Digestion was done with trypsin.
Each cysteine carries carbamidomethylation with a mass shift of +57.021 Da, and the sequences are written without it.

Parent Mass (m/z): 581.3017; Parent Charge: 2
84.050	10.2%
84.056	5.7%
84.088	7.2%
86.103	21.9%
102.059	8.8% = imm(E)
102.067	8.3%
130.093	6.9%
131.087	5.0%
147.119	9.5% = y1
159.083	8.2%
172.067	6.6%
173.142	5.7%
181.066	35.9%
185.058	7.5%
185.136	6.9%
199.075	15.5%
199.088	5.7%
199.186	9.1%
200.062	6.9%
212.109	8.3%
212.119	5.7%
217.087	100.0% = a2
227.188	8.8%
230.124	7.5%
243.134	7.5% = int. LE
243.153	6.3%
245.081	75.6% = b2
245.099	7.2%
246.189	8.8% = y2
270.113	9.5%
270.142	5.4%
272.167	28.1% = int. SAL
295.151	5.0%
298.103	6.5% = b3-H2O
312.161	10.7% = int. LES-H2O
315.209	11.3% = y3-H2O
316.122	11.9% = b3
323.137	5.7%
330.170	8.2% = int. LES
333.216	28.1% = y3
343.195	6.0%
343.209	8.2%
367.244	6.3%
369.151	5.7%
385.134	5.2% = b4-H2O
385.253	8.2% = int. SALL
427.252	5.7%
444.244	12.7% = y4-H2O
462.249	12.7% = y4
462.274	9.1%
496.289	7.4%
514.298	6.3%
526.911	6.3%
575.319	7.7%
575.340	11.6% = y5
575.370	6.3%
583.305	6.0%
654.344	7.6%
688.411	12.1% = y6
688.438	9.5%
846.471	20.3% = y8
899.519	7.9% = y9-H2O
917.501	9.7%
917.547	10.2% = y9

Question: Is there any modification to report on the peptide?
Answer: None to report.

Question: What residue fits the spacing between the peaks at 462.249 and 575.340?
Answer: The peaks are 113.091 apart, matching leucine or isoleucine (L/I) with residue mass 113.084.

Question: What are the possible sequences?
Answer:
* DEASALLESVK (high, 99%)

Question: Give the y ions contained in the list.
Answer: y1, y2, y3, y4, y5, y6, y8 and y9.

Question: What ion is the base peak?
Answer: m/z: 217.087 | Ion: a2 | Description: the first 2 residues (DE), charge 1+, minus CO

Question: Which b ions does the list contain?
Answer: b2 and b3.